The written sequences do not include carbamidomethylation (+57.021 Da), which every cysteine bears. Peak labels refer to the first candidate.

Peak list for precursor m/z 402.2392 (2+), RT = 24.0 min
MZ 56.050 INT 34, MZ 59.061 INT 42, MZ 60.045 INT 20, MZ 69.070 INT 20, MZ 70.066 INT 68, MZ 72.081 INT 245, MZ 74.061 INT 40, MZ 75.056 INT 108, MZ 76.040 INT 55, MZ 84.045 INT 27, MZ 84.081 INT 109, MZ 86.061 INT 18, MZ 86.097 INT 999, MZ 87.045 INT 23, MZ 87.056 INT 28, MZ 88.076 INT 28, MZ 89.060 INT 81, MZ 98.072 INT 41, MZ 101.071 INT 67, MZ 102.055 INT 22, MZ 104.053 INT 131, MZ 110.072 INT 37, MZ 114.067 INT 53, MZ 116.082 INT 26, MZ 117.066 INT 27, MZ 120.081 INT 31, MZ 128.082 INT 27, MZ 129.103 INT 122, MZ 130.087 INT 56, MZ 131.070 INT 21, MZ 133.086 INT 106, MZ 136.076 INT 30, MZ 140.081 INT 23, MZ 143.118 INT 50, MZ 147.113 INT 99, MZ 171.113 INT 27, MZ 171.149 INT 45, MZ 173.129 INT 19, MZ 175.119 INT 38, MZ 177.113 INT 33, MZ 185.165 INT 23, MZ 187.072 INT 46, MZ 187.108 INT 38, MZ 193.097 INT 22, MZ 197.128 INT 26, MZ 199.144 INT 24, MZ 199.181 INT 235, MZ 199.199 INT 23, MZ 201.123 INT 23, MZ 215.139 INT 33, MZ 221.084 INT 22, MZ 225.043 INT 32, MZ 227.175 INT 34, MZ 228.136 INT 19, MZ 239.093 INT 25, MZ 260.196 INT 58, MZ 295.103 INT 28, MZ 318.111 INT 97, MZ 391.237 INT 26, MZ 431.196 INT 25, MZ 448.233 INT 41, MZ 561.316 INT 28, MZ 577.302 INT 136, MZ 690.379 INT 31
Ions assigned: 147.113 -> y1 +K, 260.196 -> y2 +I, 391.237 -> y3 +M, 577.302 -> y5 +GE, 690.379 -> y6 +I, 227.175 -> b2 +LI, 129.103 -> y1-H2O, 130.087 -> y1-NH3, 199.181 -> a2, 143.118 -> internal-IG-CO, 171.113 -> internal-IG, 187.072 -> internal-GE, 318.111 -> internal-GEM, 431.196 -> internal-IGEM, 84.045 -> Imm-E-H2O, 84.081 -> Imm-K-NH3, 86.097 -> Imm-L/I, 102.055 -> Imm-E, 104.053 -> Imm-M
Top hit: LIGEMIK 0.95
PTMs: none; Calculated monoisotopic mass: 802.4623 Da; Share of listed intensity explained: 56%; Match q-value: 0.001; Source protein: UPF0210 protein ANACAC_01812 (ANACAC_01812, B0ME19); Location: 166-172; Protein's organism: Anaerostipes caccae; Residues whose order the peaks leave open: G3-E4

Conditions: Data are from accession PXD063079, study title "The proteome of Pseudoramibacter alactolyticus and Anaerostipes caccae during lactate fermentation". The study's record names Anaerostipes caccae and Pseudoramibacter alactolyticus. Mid-exponential cell pellets lysed by bead beating in deoxycholate/B-PER, TCA precipitation, reduction/alkylation, trypsin digestion, C18 tip cleanup; label-free nanoLC-MS/MS on Q Exactive, C18, positive mode, Top10 DDA. Recorded for this sample: material: cells; time: mid-exponential phase. enzyme=trypsin. The instrument in this experiment was Q Exactive; ions were fragmented by HCD.